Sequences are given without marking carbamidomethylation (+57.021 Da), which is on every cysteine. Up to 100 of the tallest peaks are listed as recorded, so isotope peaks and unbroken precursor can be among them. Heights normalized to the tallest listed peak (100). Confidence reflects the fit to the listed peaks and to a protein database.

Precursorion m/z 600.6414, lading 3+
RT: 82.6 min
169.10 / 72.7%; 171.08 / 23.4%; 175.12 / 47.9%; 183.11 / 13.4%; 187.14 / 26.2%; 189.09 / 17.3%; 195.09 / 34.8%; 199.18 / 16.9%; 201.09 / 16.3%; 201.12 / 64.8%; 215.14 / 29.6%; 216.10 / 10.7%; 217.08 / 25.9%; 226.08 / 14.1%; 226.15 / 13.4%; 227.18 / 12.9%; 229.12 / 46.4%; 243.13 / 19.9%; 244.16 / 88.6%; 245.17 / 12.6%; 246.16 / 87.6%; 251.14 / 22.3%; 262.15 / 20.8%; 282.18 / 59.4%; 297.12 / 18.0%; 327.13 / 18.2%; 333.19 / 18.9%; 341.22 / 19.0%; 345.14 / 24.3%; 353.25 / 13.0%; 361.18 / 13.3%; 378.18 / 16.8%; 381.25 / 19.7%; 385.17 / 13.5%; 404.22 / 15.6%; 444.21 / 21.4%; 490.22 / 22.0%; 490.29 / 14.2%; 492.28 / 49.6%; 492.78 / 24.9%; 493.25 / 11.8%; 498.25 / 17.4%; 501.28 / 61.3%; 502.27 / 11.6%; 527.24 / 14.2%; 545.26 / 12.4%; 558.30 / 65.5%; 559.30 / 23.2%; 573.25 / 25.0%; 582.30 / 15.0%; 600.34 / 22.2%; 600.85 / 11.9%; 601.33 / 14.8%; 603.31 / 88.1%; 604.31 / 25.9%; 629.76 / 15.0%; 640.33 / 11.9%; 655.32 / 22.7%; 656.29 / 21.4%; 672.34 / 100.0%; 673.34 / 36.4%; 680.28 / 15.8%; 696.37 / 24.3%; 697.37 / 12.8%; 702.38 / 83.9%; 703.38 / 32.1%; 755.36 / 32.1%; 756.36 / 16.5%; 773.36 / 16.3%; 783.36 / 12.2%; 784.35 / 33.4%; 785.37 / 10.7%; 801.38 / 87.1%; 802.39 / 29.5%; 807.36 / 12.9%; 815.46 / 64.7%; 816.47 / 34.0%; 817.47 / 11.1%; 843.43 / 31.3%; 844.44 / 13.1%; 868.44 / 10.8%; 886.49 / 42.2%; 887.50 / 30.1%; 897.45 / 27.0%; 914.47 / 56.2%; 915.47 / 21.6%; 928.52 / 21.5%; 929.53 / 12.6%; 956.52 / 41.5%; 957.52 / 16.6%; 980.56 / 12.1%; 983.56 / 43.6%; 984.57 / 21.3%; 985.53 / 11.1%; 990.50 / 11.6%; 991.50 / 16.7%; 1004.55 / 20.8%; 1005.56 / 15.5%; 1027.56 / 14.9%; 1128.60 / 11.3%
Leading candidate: VESGAEVTILENGPAASR
Estimated confidence: near certain, 99%
Modified residues: none
Molecular formula: C75H126N22O29
Theoretical neutral mass: 1798.9061 Da
Mass error: -2.1 ppm
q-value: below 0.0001
Source protein: FeS assembly protein SufD (SPO2017, Q5LRV6)
Protein's organism: Ruegeria pomeroyi
Precursor neutral mass: 1798.902 Da
Order not fixed by the main ion series: V1-E2, S3-A5, V7-T8
Identified fragments: y(1) at 175.12 | a(2) at 201.12 | internal SGA at 216.10 | b(2) at 229.12 | y(5)^2+ at 251.14 | y(2) at 262.15 | y(3) at 333.19 | internal ESGA at 345.14 | y(4) at 404.22 | b(5) at 444.21 | y(5) at 501.28 | a(6) at 545.26 | y(6) at 558.30 | y(6) isotope at 559.30 | b(6) at 573.25 | y(7)-17 at 655.32 | y(7) at 672.34 | y(7) isotope at 673.34 | b(8)-18 at 755.36 | b(8)-18 isotope at 756.36 | b(8) at 773.36 | y(8)-17 at 784.35 | y(8) at 801.38 | y(8) isotope at 802.39 | b(9)-18 at 868.44 | y(9)-17 at 897.45 | y(9) at 914.47 | y(9) isotope at 915.47 | y(10) at 1027.56

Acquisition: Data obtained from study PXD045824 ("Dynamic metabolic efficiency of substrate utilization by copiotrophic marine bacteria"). The study's record names Alteromonas macleodii and Ruegeria pomeroyi DSS-3. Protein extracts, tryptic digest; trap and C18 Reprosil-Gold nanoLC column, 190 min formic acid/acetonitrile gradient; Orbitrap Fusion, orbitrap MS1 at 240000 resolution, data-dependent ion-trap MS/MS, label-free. Protease used: trypsin. Source instrument: Orbitrap Fusion.